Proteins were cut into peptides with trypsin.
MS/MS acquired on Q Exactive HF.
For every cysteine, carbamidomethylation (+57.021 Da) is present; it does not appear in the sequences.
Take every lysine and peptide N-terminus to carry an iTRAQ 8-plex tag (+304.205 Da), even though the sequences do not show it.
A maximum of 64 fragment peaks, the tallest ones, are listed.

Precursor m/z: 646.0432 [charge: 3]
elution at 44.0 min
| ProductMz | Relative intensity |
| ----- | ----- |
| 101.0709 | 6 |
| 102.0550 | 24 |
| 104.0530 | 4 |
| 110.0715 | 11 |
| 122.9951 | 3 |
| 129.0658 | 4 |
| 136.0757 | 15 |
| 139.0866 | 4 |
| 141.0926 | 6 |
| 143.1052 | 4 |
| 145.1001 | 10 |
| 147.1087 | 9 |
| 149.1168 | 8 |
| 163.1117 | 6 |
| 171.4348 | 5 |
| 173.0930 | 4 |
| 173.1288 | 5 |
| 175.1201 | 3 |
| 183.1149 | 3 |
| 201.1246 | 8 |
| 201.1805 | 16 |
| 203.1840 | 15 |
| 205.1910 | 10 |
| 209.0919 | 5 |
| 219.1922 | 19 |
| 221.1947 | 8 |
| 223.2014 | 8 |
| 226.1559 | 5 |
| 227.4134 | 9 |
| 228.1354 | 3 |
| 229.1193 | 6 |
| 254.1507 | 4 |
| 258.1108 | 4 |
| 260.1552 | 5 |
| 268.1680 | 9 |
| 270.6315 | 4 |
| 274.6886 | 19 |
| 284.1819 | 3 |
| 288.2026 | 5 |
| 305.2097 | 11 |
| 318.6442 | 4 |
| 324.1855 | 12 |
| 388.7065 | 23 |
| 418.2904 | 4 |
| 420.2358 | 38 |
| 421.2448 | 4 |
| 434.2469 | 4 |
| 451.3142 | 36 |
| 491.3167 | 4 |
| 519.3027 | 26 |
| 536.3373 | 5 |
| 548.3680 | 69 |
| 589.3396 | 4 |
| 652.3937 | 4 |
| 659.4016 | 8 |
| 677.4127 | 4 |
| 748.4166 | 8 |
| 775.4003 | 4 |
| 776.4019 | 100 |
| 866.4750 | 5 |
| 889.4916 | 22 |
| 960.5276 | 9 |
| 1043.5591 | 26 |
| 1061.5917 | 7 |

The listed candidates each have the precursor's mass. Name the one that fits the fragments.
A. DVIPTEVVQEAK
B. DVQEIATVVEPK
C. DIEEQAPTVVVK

The answer is DVQEIATVVEPK, option B.

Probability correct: 99%
Annotation: [(101.0709, "Q immonium"), (102.0550, "E immonium"), (173.0930, "int. AT"), (173.1288, "int. TV-CO"), (201.1246, "int. TV"), (228.1354, "int. VQ"), (229.1193, "int. VE"), (274.6886, "y2++"), (305.2097, "intact tag"), (420.2358, "b1+"), (451.3142, "y1+"), (491.3167, "a2+"), (519.3027, "b2+"), (548.3680, "y2+"), (659.4016, "y3-H2O+"), (677.4127, "y3+"), (748.4166, "a4+"), (776.4019, "b4+"), (889.4916, "b5+"), (960.5276, "b6+"), (1043.5591, "b7-H2O+"), (1061.5917, "b7+")]